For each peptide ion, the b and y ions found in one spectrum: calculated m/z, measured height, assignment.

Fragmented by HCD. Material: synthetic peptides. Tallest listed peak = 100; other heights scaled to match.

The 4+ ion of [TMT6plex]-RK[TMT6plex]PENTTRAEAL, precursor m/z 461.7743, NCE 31
132.102 65 y_1
193.639 4 b_1++
203.139 24 y_2
248.515 6 b_2+++
323.880 100 b_4+++
361.894 28 b_5+++
372.268 9 b_2++
395.577 9 b_6+++
429.259 46 b_7+++
481.293 9 b_8+++
485.316 7 b_4++
547.986 76 b_10+++
551.280 7 y_10++
571.665 76 b_11+++
660.367 9 y_6
761.415 11 y_7
875.458 22 y_8
1101.553 7 y_10

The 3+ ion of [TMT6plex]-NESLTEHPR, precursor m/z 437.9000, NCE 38
175.119 47 y_1
272.172 90 y_2
344.213 47 b_1
409.231 53 y_3
473.256 100 b_2
538.273 47 y_4
560.288 96 b_3
639.321 47 y_5
673.372 28 b_4

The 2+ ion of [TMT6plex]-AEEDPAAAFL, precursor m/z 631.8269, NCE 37
132.102 2 y_1
279.170 20 y_2
301.207 3 b_1
430.250 5 b_2
559.292 6 b_3
674.319 100 b_4
771.372 5 b_5
842.409 26 b_6
913.446 24 b_7
984.484 16 b_8

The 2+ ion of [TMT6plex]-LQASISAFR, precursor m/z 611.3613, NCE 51
175.119 100 y_1
322.187 12 y_2
343.254 70 b_1
393.224 10 y_3
471.313 99 b_2
480.257 9 y_4
542.350 69 b_3
593.341 6 y_5
629.382 75 b_4
680.373 4 y_6
742.466 9 b_5
751.410 5 y_7
829.498 6 b_6
879.468 3 y_8

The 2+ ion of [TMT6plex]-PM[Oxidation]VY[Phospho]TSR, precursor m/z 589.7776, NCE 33
175.119 100 y_1
262.151 14 y_2
363.199 9 y_3
474.258 10 b_2
573.327 24 b_3
606.228 11 y_4
705.297 14 y_5
816.356 16 b_4
917.404 17 b_5
1004.436 25 b_6

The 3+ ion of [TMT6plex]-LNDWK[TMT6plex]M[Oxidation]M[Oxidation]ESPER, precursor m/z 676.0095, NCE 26
175.119 32 y_1
343.254 6 b_1
401.214 5 y_3
457.297 4 b_2
488.246 30 y_4
558.334 16 b_5++
572.324 85 b_3
617.289 3 y_5
631.852 7 b_6++
634.812 2 y_8++
705.370 4 b_7++
727.852 100 y_9++
769.891 30 b_8++
813.407 21 b_9++
842.387 7 y_11++
926.455 34 b_11++

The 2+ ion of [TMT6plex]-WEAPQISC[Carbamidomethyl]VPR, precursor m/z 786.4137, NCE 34
175.119 14 y_1
272.172 42 y_2
371.240 11 y_3
416.250 56 b_1
478.753 3 y_8++
531.271 6 y_4
545.292 100 b_2
616.329 82 b_3
618.303 14 y_5
713.382 4 b_4
731.387 9 y_6
841.441 38 b_5
859.445 4 y_7
954.525 11 b_6
956.498 60 y_8
1027.535 47 y_9
1041.557 6 b_7
1156.578 30 y_10
1201.587 8 b_8
1300.656 6 b_9
1397.708 4 b_10

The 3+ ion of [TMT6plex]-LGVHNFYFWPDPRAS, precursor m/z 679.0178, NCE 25
318.705 4 b_4++
321.664 3 y_6++
375.727 22 b_5++
414.704 3 y_7++
430.241 100 y_4
449.261 33 b_6++
499.344 3 b_3
530.792 36 b_7++
604.327 42 b_8++
636.403 5 b_4
642.321 22 y_6
697.366 19 b_9++
745.893 1 b_10++
750.446 1 b_5
803.406 23 b_11++
828.400 9 y_7
897.514 2 b_6
975.468 8 y_8
1060.578 2 b_7
1138.532 4 y_9
1207.646 3 b_8
1285.600 1 y_10

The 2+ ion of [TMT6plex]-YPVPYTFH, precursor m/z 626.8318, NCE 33
156.077 100 y_1
303.145 28 y_2
393.234 31 b_1
404.193 10 y_3
490.286 5 b_2
567.256 1 y_4
589.355 65 b_3
664.309 13 y_5
686.407 1 b_4
849.471 15 b_5
860.430 4 y_7
950.518 22 b_6
1097.587 14 b_7

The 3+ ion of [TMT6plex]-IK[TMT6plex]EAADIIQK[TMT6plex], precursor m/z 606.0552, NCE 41
343.254 5 b_1
350.760 3 b_2++
376.276 18 y_1
415.281 15 b_3++
450.800 9 b_4++
486.318 8 b_5++
504.334 22 y_2
543.832 100 b_6++
600.374 17 b_7++
617.418 14 y_3
656.916 6 b_8++
700.512 1 b_2
720.945 2 b_9++
730.502 9 y_4
737.456 4 y_9++
845.529 4 y_5
900.592 1 b_4
916.567 3 y_6
971.629 1 b_5
987.604 2 y_7
1086.656 11 b_6
1116.646 1 y_8
1199.740 3 b_7
1312.824 1 b_8

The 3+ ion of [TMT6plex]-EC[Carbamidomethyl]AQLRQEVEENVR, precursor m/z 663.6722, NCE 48
175.119 100 y_1
274.187 16 y_2
359.213 41 b_1
388.230 28 y_3
494.266 11 b_6++
517.273 21 y_4
519.243 63 b_2
558.295 5 b_7++
590.281 36 b_3
622.816 27 b_8++
636.339 1 y_10++
646.315 14 y_5
672.351 6 b_9++
718.339 35 b_4
736.872 7 b_10++
745.384 13 y_6
801.393 3 b_11++
831.423 9 b_5
858.415 4 b_12++
874.427 7 y_7
1002.485 6 y_8
1158.586 1 y_9
1244.625 1 b_8

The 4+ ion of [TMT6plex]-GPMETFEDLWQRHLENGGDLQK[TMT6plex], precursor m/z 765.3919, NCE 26
309.213 9 y_3++
376.276 55 y_1
504.334 68 y_2
601.833 9 y_9++
617.418 37 y_3
619.637 17 b_13+++
641.685 11 y_14+++
644.328 13 b_4
657.331 17 b_14+++
670.362 8 y_10++
680.027 13 y_15+++
700.345 49 b_15+++
732.445 8 y_4
738.360 33 b_16+++
745.375 20 b_5
748.413 20 y_11++
757.367 38 b_17+++
776.374 26 b_18+++
789.467 9 y_5
812.442 14 y_12++
814.716 100 b_19+++
846.488 14 y_6
852.411 80 b_20+++
860.422 11 b_12++
895.097 41 b_21+++
905.482 37 y_13++
928.951 22 b_13++
960.531 20 y_7
985.493 11 b_14++
1019.537 8 y_15++
1021.486 8 b_7
1084.058 11 y_16++
1089.574 11 y_8
1107.036 8 b_16++
1136.513 17 b_8
1221.571 13 b_19++